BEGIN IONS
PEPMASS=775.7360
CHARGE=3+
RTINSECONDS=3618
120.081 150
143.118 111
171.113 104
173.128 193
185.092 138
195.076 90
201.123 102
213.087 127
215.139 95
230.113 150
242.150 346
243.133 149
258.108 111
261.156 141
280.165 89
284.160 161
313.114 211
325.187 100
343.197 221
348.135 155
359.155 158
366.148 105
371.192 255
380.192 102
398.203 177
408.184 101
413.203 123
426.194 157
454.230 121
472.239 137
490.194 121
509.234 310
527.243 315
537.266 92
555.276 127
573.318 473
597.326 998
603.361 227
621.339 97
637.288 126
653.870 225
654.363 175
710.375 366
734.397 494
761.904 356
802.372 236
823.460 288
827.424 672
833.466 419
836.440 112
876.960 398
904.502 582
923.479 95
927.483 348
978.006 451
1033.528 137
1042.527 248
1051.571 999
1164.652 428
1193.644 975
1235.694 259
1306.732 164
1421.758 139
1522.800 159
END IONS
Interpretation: AGIETTVMTDAAIFAVMSRVNK
Confidence: high, 99%
Mods: none | Theoretical neutral mass: 2324.1868 Da | Error: -0.3 ppm | Source protein: Translation initiation factor eIF2B subunit beta (EIF2B2, P49770) | Location: 210-231 | Order taken from the database: A1-I3, S18-V20, N21-K22
Assignments:
- 120.081: imm. F
- 143.118: int. GI-CO
- 171.113: int. GI
- 173.128: int. TV-CO
- 201.123: int. TV
- 215.139: int. IE-CO
- 242.150: b3+
- 243.133: int. IE
- 258.108: int. DAA
- 261.156: y2+
- 343.197: y3-NH3+
- 359.155: int. TDAA
- 371.192: b4+
- 454.230: b5-H2O+
- 472.239: b5+
- 555.276: b6-H2O+
- 603.361: y5+
- 653.870: y12++
- 734.397: y6+
- 761.904: y14++
- 827.424: y15++
- 833.466: y7+
- 876.960: y16++
- 904.502: y8+
- 927.483: y17++
- 978.006: y18++
- 1033.528: y19-H2O++
- 1042.527: y19++
- 1051.571: y9+
- 1164.652: y10+
- 1235.694: y11+
- 1306.732: y12+
- 1421.758: y13+
- 1522.800: y14+

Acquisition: Sample origin: Homo sapiens. The digestion used trypsin. Dissociation method: HCD.